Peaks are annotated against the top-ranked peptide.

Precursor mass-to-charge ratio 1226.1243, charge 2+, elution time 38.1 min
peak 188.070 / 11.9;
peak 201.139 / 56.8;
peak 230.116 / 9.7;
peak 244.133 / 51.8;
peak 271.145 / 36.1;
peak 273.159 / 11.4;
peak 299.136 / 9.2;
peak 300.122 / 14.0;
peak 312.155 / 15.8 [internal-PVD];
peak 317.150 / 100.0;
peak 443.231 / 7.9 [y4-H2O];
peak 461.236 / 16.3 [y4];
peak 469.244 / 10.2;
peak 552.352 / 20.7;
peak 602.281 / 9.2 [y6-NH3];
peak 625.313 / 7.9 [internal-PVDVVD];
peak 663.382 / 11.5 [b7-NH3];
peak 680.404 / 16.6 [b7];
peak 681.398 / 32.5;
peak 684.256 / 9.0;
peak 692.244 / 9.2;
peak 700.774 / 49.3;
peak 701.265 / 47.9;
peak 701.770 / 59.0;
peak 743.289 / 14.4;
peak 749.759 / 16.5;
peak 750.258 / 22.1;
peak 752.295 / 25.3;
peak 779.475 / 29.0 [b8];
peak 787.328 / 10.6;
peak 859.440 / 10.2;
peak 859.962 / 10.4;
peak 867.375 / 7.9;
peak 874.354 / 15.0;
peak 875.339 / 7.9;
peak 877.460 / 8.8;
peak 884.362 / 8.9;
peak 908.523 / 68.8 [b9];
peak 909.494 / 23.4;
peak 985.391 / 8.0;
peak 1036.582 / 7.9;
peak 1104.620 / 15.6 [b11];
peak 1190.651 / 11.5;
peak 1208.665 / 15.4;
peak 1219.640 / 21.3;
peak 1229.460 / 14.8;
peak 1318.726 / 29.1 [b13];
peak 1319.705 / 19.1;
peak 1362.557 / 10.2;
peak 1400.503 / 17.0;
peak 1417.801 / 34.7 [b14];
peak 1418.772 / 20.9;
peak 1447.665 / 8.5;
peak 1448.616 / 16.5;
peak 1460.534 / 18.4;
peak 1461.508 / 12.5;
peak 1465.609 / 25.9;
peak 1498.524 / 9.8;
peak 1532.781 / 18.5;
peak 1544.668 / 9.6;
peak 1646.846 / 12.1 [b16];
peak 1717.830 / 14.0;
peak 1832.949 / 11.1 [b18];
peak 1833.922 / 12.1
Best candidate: VQGPKGLVEPVDVVDNADGTQTVN
Posterior probability: 90%
PTMs: none | Formula: C104H171N29O39 | Calculated mass: 2450.2289 Da | Precursor mass error: +2.1 ppm | Explained intensity: 22% | Bond coverage: 9 of 23 | Species: Homo sapiens | Precursor neutral mass: 2450.234 Da | Stretches of unproven order: V1-L7, P10-V11, D12-V13, D15-N16, A17-D18, G19-T20, Q21-N24

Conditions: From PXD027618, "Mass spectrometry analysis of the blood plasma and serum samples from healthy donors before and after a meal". Material from Homo sapiens was analysed. Sample conditions: material: blood serum; clinical group: healthy; extract: endogenous peptides (below 10 kDa ultrafiltrate, C18 desalted). Sample preparation did not include digestion with a protease. MS instrument: Q Exactive HF.